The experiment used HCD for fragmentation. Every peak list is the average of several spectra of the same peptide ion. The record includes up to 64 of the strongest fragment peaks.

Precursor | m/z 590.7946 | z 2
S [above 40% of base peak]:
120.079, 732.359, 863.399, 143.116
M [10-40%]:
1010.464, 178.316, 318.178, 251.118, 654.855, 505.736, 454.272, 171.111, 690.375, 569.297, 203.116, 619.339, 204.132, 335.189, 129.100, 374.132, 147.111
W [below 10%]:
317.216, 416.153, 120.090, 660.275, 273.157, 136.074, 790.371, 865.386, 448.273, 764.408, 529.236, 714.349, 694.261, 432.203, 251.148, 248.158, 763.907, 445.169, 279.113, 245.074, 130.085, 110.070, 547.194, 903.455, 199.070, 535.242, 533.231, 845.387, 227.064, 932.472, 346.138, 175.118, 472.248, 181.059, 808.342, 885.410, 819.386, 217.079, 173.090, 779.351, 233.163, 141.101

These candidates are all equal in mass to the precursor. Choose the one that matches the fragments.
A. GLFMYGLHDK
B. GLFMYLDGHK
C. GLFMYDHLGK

C
Matched b and y ion counts: 9 for A, 9 for B and 12 for C.

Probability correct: 0.99
Marked peaks: 120.079 F immonium | 732.359 y6 | 863.399 y7 | 143.116 a2 | 1010.464 y8 | 318.178 b3 | 251.118 FM-28 internal | 505.736 y8^2 | 454.272 y4 | 171.111 b2 | 569.297 y5 | 204.132 y2 | 129.100 y1-18 | 147.111 y1 | 317.216 y3 | 416.153 YDH internal | 136.074 Y immonium | 529.236 YDHL internal | 714.349 y6-18 | 432.203 y7^2 | 251.148 HL internal | 279.113 FM internal | 130.085 y1-17 | 110.070 H immonium | 547.194 MYDH internal | 845.387 y7-18